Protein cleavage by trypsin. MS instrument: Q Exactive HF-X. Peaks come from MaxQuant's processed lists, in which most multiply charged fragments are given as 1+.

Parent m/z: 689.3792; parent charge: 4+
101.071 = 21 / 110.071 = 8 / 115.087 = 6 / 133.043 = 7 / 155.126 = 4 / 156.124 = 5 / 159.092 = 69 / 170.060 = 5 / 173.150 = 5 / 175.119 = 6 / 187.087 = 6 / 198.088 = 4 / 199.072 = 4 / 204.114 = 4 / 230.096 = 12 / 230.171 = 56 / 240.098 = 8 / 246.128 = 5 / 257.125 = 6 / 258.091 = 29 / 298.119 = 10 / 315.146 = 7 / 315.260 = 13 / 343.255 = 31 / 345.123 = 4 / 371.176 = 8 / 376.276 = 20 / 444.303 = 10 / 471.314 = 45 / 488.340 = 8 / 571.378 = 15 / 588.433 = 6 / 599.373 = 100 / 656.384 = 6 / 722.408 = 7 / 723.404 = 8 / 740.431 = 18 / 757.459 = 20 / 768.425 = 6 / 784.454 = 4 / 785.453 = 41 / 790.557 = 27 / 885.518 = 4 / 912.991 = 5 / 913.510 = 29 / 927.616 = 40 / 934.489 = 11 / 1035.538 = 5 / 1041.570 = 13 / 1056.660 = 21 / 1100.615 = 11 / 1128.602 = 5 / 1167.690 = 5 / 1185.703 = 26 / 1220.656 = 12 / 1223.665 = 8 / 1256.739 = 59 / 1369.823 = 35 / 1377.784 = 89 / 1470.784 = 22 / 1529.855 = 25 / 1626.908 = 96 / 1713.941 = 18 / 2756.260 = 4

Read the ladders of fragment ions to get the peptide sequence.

The precursor is at m/z 689.3792, its charge is 4+, and its neutral mass is 2753.488 Da.

y series from the C-terminal end, starting value H2O + H+ (19.018):
y1 376.276: +357.258 = K(+229.16)
y3 790.557: +414.281 = a gap that could be G + K(+229.16)
y4 927.616: +137.059 = H
y5 1056.660: +129.044 = E
y6 1185.703: +129.043 = E
y7 1256.739: +71.036 = A
y8 1369.823: +113.084 = L/I
y9 1529.855: +160.032 = C(+57.02)
y10 1626.908: +97.053 = P
y11 1713.941: +87.033 = S
From: last y ion; to: whole peptide (MH+); difference: 1040.55 = a gap (residues unknown)

b-ion series, N-terminus onward, starting at 1.007 (a proton):
b1 343.255: +342.248 = L/I with the terminal +229.16
b2 471.314: +128.059 = Q
b3 599.373: +128.059 = Q
b4 785.453: +186.080 = W
b5 913.510: +128.057 = Q
b6 1041.570: +128.060 = Q
b7 1128.602: +87.032 = S

These singly charged ions give only part of the sequence: (+229.16)-LQQWQQSPC(+57.02)LAEEH<gap 414.281>K(+229.16). Read L as L or I.

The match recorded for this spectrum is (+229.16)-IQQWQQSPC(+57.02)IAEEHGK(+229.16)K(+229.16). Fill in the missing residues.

GK(+229.16) weighs 414.279, for the gap of 414.281.
Its calculated mass is 2753.489 Da, and the precursor gives 2753.488.

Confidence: 99%
Fragment annotation: 101.07 is immonium Q; 110.07 is immonium H; 133.04 is immonium C(cam); 159.09 is immonium W; 230.10 is int. PC(+57.02)-CO; 230.17 is whole tag; 257.13 is int. QQ; 258.09 is int. PC(+57.02); 315.15 is int. QW; 315.26 is a1; 343.26 is b1; 345.12 is int. SPC(+57.02); 371.18 is int. PC(+57.02)I; 376.28 is y1; 471.31 is b2; 571.38 is a3; 599.37 is b3; 757.46 is a4; 768.43 is b4-NH3; 785.45 is b4; 790.56 is y3; 885.52 is a5; 912.99 is y12-NH3^2; 913.51 is b5; 927.62 is y4; 1041.57 is b6; 1056.66 is y5; 1100.62 is a7; 1128.60 is b7; 1167.69 is y6-H2O; 1185.70 is y6; 1256.74 is y7; 1369.82 is y8; 1529.86 is y9; 1626.91 is y10; 1713.94 is y11